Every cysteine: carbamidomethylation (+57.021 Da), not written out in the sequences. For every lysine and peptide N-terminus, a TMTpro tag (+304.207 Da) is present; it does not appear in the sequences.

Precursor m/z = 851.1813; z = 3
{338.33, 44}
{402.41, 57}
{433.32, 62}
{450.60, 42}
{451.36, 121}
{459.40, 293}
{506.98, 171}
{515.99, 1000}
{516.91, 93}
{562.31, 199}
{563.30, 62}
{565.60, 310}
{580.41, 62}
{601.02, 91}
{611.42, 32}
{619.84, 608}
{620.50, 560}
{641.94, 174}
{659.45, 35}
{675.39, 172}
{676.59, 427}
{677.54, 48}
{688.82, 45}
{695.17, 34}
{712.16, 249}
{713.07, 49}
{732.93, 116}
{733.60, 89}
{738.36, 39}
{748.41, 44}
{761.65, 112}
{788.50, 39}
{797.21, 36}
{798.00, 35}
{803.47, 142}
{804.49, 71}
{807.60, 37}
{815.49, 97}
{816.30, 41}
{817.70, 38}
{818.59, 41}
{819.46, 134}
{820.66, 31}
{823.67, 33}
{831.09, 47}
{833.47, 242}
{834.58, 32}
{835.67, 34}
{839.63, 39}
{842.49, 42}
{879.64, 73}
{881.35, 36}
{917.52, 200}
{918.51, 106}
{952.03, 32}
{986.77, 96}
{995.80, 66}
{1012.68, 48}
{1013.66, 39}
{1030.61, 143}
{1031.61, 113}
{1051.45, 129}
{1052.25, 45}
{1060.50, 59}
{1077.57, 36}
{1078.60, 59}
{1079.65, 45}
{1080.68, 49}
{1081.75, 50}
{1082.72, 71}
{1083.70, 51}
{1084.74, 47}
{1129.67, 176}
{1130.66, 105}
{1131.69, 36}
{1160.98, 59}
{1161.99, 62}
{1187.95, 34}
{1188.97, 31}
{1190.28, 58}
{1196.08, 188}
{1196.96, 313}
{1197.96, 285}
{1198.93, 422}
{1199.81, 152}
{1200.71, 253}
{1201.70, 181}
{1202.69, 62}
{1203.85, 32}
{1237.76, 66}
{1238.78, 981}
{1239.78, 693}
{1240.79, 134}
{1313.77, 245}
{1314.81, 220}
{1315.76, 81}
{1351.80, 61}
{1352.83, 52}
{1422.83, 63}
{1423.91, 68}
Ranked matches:
- QELQNLVAIPEKEK - high, 99%
Modified residues: only the fixed ones
Theoretical neutral mass: 2550.5203 Da
Precursor mass error: +0.7 ppm
Cleavages seen: 11 of 13
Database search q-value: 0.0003
From protein: bMERB domain-containing protein 1 (Bmerb1, Q5FVJ5)
Species: Rattus norvegicus
Neutral mass: 2550.522 Da
Residues whose order the peaks leave open: Q1-E2, P10-E11
Matched peaks:
515.99  b(6)^2
1238.78  y(5)
1239.78  y(5)+i
619.84  y(5)^2
676.59  y(6)^2
565.60  b(7)^2
459.40  b(5)^2
1200.71  b(8)
712.16  y(7)^2
1313.77  b(9)
1314.81  b(9)+i
917.52  b(5)
562.31  b(2)
1201.70  b(8)+i
1129.67  b(7)
675.39  b(3)
506.98  y(3)^2
1030.61  b(6)
803.47  b(4)
1051.45  b(13)^2 or y(13)-H2O^2
451.36  y(1)
1031.61  b(6)+i
761.65  y(8)^2 or b(11)-H2O^2
918.51  b(5)+i
1130.66  b(7)+i
986.77  b(12)^2 or y(12)-H2O^2
601.02  b(8)^2
804.49  b(4)+i
1423.91  y(7)+i
1422.83  y(7)
563.30  b(2)+i
580.41  y(2)
1351.80  y(6)
1352.83  y(6)+i
1012.68  y(3)

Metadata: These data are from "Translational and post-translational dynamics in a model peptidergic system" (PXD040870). organism=Rattus norvegicus. Enzyme: trypsin. MS instrument: Orbitrap Fusion Lumos | fragmentation: CID. Fragment m/z values are accurate only to about 0.5.